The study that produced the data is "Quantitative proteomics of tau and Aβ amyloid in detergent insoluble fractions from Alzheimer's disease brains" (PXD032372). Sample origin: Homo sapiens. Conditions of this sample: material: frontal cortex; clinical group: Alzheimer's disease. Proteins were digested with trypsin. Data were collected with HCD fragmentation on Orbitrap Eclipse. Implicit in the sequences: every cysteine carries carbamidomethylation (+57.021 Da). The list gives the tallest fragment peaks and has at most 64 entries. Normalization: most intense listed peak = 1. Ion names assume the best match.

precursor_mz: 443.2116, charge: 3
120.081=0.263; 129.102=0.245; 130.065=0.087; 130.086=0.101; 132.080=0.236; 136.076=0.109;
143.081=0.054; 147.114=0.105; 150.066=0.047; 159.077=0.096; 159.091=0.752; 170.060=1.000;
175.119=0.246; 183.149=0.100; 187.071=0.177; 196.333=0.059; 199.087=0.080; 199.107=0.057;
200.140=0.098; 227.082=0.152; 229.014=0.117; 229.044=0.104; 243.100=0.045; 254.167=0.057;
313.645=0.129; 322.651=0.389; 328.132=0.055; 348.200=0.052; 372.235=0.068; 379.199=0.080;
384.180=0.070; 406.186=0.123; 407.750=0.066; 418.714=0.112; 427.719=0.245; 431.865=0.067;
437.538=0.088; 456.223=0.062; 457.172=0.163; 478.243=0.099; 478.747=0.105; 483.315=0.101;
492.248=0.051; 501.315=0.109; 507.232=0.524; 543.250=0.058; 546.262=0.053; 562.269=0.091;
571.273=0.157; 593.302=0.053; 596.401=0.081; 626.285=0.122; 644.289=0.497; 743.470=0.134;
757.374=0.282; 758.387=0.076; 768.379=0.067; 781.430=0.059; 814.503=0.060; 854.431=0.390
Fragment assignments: 159.077 -> GE-CO internal; 159.091 -> immonium W; 175.119 -> y1; 187.071 -> GE internal; 199.107 -> TP internal; 313.645 -> y5-H2O++; 322.651 -> y5++; 348.200 -> PLH internal; 379.199 -> y6++; 406.186 -> y3; 418.714 -> y7-H2O++; 427.719 -> y7++; 437.538 -> parent-NH3+++; 478.243 -> y8++; 478.747 -> y8++ 13C; 507.232 -> y4; 562.269 -> y10-H2O++; 571.273 -> y10++; 626.285 -> y5-H2O; 644.289 -> y5; 757.374 -> y6; 854.431 -> y7
Interpretation: WGETPLHTACR [firm]
Chemical formula: C57H86N18O17S | Calculated mass: 1326.6139 Da | Intensity explained: 52% | Protein: Rabankyrin-5 (ANKFY1, Q9P2R3) | Organism: Homo sapiens | Precursor neutral mass: 1326.613 Da | Order not shown by the fragments: G2-E3, A9-C10